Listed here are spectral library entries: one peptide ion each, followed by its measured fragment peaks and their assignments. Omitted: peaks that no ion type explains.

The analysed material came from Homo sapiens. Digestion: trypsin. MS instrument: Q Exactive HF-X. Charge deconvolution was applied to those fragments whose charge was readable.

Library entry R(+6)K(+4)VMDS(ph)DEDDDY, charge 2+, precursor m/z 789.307
295.2491[101] b2
297.1084[133] y2
346.0881[81] int DDD
366.3225[39] a3
412.7198[112] b7-H3PO4++
477.2429[84] b8-H3PO4++
525.3567[98] b4
526.2358[43] b8++
534.7551[194] b9-H3PO4++
583.7506[82] b9++
640.3867[154] b5
689.7745[38] b11-H2O++
698.7704[109] b11++
824.4354[211] b7-H3PO4
953.4740[116] b8-H3PO4
1068.4968[127] b9-H3PO4
1183.5314[325] b10-H3PO4
1298.5604[999] b11-H3PO4
Confidence in the match: very high